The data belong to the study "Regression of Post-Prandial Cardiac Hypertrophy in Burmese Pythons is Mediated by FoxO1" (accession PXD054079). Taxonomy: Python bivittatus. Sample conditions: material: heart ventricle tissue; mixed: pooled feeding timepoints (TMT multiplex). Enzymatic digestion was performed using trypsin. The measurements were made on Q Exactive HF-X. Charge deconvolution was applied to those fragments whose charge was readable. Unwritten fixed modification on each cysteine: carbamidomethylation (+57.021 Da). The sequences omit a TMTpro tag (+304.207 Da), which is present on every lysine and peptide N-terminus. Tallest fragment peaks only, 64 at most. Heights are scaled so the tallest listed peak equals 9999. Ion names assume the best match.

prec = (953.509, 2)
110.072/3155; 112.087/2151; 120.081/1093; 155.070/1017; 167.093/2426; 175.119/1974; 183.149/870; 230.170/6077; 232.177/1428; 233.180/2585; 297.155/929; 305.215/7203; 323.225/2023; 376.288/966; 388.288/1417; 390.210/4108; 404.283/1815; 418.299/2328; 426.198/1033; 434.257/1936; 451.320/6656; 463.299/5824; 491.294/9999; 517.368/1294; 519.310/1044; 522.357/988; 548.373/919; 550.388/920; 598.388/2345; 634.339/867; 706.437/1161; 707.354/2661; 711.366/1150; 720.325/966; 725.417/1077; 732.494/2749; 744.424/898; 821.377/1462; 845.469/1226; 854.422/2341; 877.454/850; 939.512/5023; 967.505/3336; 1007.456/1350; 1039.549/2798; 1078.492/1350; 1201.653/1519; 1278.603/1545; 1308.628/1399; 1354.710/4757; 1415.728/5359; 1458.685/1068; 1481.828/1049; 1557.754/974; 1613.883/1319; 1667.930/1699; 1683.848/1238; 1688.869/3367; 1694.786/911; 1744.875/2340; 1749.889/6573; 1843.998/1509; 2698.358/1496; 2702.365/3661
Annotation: 451.320 -> y1 +K, 598.388 -> y2 +F, 939.512 -> y5 +PED, 434.257 -> b1 +E, 707.354 -> b4 +TGD, 854.422 -> b5 +F, 967.505 -> b6 +L, 1308.628 -> b9 +PED, 120.081 -> imm. F, 305.215 -> cleaved tag
First choice: ETGDFLPEDFK
Certainty: 0.99
PTMs: only the fixed ones | Elemental formula: C75[13C]14H134N14[15N]4O27 | Theoretical neutral mass: 1905.0017 Da | Share of listed intensity explained: 23% | Source protein: Ankyrin repeat domain-containing protein 1 (ANKRD1, A0A9F2MYA0) | Residues: 19-29 | Residues the ladder does not order: T2-D4, P7-D9